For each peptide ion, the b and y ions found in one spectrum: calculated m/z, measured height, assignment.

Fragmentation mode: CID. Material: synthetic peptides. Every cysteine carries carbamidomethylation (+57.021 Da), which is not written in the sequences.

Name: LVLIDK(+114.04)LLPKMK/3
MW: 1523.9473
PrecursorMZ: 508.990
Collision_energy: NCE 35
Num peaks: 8
213.160 7 b2+
326.244 1 b3+
486.307 2 y7++
503.301 2 y4+
543.821 3 y8++
600.363 6 y9++
656.905 100 y10++
706.439 4 y11++

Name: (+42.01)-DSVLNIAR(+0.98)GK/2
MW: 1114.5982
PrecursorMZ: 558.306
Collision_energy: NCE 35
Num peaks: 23
204.134 37 y2+
245.077 6 b2+
273.174 11 y5++
330.195 24 y6++
344.145 66 b3+
361.219 49 y3+
386.737 31 y7++
432.257 52 y4+
436.272 23 y8++
456.743 28 b8++
457.229 88 b4+
479.788 100 y9++
485.254 34 b9++
545.341 47 y5+
571.272 23 b5+
659.383 65 y6+
684.356 85 b6+
755.393 99 b7+
772.468 79 y7+
871.536 29 y8+
912.479 11 b8+
958.568 49 y9+
969.500 29 b9+

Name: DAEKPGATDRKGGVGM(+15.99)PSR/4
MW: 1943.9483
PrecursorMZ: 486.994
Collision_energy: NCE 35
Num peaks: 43
175.119 3 y1+
180.106 3 y3++
187.071 14 b2+
316.114 3 b3+
354.194 28 y10+++
359.204 83 y3+
360.179 17 y7++
392.536 10 y11+++
409.542 3 b12+++
426.219 14 y12+++
443.201 7 b9++
444.209 7 b4+
449.898 10 y13+++
452.737 14 y9++
461.572 10 b14+++
468.905 10 y14+++
480.579 48 b15+++
501.256 100 y15+++
506.239 10 y4+
521.252 7 b10++
529.591 14 b16+++
530.788 7 y10++
541.262 10 b5+
543.955 55 y16+++
561.942 3 b17+++
563.261 34 y5+
585.299 14 b11++
586.969 86 y17+++
588.301 21 y11++
590.953 7 b18+++
598.283 7 b6+
610.648 10 y18+++
613.810 7 b12++
638.825 10 y12++
642.321 3 b13++
669.320 3 b7+
674.344 3 y13++
691.855 17 b14++
702.854 10 y14++
719.350 7 y7+
720.365 7 b15++
751.381 41 y15++
885.395 3 b9+

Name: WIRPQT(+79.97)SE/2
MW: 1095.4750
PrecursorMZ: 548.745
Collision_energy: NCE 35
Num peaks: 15
235.092 8 y2+
300.171 23 b2+
341.195 3 b5++
399.163 12 y6++
416.106 6 y3+
431.702 2 b6++
455.705 5 y7++
456.272 100 b3+
475.218 10 b7++
641.218 81 y5+
681.383 39 b5+
797.319 48 y6+
862.397 1 b6+
910.403 4 y7+
949.429 8 b7+

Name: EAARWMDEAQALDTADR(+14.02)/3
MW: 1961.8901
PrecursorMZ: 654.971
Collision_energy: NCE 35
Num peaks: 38
189.135 1 y1+
304.162 6 y2+
352.682 2 y6++
375.199 10 y3+
388.201 3 y7++
428.225 3 b4+
430.690 1 b7++
452.230 5 y8++
476.246 18 y4+
487.749 5 y9++
495.211 3 b8++
530.729 13 b9++
552.270 3 y10++
591.273 66 y5+
594.759 31 b10++
609.784 4 y11++
614.305 3 b5+
630.277 100 b11++
675.304 2 y12++
686.819 39 b12++
704.357 44 y6+
744.333 23 b13++
745.345 6 b6+
768.343 4 y13++
775.394 28 y7+
794.857 21 b14++
830.375 11 b15++
846.394 2 y14++
860.372 5 b7+
881.912 3 y15++
887.889 4 b16++
903.453 8 y8+
917.431 4 y16++
974.490 3 y9+
989.415 4 b8+
1060.452 7 b9+
1188.510 1 b10+
1259.547 2 b11+

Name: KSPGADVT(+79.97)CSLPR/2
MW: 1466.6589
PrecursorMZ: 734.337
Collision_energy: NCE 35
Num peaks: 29
272.172 20 y2+
313.187 1 b3+
370.208 2 b4+
385.256 7 y3+
407.170 1 y6++
441.246 5 b5+
472.288 7 y4+
498.696 2 b9++
514.218 3 y8++
542.212 2 b10++
549.736 2 y9++
556.273 12 b6+
578.247 78 y10++
626.773 100 y11++
632.318 25 y5+
647.281 2 b12++
655.341 5 b7+
670.289 56 y12++
813.332 5 y6+
836.355 2 b8+
912.401 10 y7+
996.386 1 b9+
1027.428 6 y8+
1083.418 1 b10+
1098.465 6 y9+
1155.486 8 y10+
1196.502 9 b11+
1252.539 15 y11+
1339.571 1 y12+

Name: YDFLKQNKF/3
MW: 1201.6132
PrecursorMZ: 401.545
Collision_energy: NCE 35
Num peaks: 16
166.086 19 y1+
268.645 2 y4++
279.098 22 b2+
294.181 2 y2+
332.692 6 y5++
334.176 2 b5++
389.235 20 y6++
408.224 2 y3+
426.166 3 b3+
455.227 1 b7++
462.769 100 y7++
519.274 7 b8++
520.282 92 y8++
536.283 5 y4+
539.250 2 b4+
664.378 2 y5+